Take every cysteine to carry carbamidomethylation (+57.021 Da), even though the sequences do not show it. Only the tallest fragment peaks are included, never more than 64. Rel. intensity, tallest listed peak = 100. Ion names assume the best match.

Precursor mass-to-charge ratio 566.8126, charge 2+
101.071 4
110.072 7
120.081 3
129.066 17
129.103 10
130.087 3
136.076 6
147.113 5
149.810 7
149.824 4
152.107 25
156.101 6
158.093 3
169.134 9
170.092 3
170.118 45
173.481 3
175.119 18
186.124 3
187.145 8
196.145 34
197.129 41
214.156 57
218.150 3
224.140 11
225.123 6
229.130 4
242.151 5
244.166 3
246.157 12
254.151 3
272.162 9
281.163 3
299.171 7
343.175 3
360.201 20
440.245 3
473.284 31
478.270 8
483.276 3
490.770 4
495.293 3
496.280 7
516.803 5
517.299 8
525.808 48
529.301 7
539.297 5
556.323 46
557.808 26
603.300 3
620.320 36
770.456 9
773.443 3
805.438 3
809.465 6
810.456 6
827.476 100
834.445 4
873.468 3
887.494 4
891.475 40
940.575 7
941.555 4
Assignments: y1 +R (175.119), y2 +A (246.157), y3 +N (360.201), y4 +L (473.284), y5 +M(+15.99) (620.320), y6 +K(+86.04) (834.445), y7 +G (891.475), b2 +QI (242.151), b3 +G (299.171), y1-NH3 (158.093), y2-NH3 (229.130), y3-NH3 (343.175), y5-CH4SO (556.323), y6-CH4SO (770.456), y7-CH4SO (827.476), b2-H2O (224.140), b2-NH3 (225.123), b3-H2O (281.163), b4-H2O (495.293), b4-NH3 (496.280), a1 (101.071), a2 (214.156), precursor-H2O++ (557.808)
Leading candidate: QIGK(+86.04)M(+15.99)LNAR (prob. 0.90)
Elemental formula: C47H85N15O15S; Calculated mass: 1131.6070 Da; Share of listed intensity explained: 54%; Backbone bonds with an ion: 7 of 8; Protein match: Vesicle-fusing ATPase (Nsf, P46460); Protein positions: 272-280; Protein's organism: Mus musculus; Order not shown by the fragments: Q1-I2

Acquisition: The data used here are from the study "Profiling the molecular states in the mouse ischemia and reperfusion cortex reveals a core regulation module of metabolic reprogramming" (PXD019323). Sample origin: Mus musculus. Digestion was done with trypsin. Acquisition: HCD on Q Exactive Plus.